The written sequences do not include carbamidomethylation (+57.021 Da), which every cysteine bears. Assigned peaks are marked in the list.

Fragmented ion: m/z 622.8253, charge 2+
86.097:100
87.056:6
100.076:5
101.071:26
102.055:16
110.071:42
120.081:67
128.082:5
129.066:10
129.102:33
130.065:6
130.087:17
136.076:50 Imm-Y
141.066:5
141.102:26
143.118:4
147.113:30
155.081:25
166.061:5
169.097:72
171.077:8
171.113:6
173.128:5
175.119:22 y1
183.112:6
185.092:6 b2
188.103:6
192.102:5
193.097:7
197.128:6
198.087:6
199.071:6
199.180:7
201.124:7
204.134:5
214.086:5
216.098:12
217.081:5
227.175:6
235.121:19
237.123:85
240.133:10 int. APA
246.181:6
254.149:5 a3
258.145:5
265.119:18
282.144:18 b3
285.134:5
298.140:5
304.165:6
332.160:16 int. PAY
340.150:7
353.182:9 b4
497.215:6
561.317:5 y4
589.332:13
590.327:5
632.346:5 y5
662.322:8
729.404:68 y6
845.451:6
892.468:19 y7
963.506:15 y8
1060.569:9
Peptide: [Acetyl]-AAPAYPAWVTR
Match confidence: 0.99
Formula: C59H85N15O15 | Calculated monoisotopic mass: 1243.6350 Da | Precursor mass error: +0.9 ppm | Intensity explained: 23% | Cleavages seen: 7 of 10 | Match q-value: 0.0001 | Order taken from the database: A1-A2, W8-T10

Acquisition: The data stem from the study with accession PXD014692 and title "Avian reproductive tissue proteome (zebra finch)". The sample comes from Taeniopygia guttata. The sample was digested using trypsin. Fragmentation by HCD; spectra measured on Q Exactive.